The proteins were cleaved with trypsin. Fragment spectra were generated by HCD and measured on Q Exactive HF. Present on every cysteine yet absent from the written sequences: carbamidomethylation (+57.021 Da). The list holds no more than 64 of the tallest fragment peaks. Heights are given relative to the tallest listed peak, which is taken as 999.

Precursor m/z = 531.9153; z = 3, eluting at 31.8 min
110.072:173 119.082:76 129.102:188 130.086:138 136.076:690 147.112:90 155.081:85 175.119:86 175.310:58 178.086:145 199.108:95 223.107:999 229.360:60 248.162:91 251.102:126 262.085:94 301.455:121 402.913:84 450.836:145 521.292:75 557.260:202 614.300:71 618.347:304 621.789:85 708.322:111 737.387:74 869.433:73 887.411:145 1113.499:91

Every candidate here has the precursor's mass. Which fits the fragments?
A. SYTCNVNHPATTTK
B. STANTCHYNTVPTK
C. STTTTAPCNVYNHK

A
The number of matched b and y ions is 7 for A, 2 for B and 1 for C.

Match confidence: almost certain
Fragment ions:
ion	m/z
imm(H)	110.072
y1-H2O	129.102
y1-NH3	130.086
imm(Y)	136.076
y1	147.112
a2	223.107
y2	248.162
b2	251.102
int TC	262.085
y5	521.292
y6	618.347
y11 2+	621.789
y7-H2O	737.387
y8	869.433